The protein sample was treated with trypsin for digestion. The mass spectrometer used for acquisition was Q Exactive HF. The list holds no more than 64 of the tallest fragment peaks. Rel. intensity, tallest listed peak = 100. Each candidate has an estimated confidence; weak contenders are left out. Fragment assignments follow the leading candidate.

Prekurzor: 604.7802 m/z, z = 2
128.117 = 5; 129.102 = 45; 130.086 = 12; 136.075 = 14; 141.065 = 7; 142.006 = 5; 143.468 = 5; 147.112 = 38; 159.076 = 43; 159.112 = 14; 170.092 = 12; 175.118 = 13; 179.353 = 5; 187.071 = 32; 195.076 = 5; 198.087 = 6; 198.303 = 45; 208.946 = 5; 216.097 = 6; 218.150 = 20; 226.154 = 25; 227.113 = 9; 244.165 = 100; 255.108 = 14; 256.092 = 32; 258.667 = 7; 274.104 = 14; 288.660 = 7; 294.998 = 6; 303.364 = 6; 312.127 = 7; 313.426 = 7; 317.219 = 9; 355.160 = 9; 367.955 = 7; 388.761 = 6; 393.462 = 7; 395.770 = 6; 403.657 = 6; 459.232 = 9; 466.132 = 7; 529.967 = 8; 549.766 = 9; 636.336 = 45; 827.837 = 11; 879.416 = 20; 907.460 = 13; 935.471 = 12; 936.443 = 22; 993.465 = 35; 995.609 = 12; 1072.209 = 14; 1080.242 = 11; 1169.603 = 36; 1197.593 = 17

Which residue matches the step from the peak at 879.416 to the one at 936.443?
With a residue mass of 57.021, glycine (G) matches the gap of 57.027.

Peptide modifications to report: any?
None to report.

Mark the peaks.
{"y1 +K": 147.112, "y2 +A": 218.150, "y3 +V": 317.219, "y6 +GFD": 636.336, "y9 +GGE": 879.416, "y10 +G": 936.443, "y11 +G": 993.465, "b3 +GGT": 216.097, "y1-H2O": 129.102, "y1-NH3": 130.086, "b3-H2O": 198.087, "b4-H2O": 255.108, "b5-H2O": 312.127}

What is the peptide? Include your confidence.
GGTGGGGEGFDVAK (prob. 99%)

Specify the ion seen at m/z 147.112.
m/z 147.112 is identified as y1, representing the last residue (K), charge 1+.

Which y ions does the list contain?
y1, y2, y3, y6, y9, y10 and y11.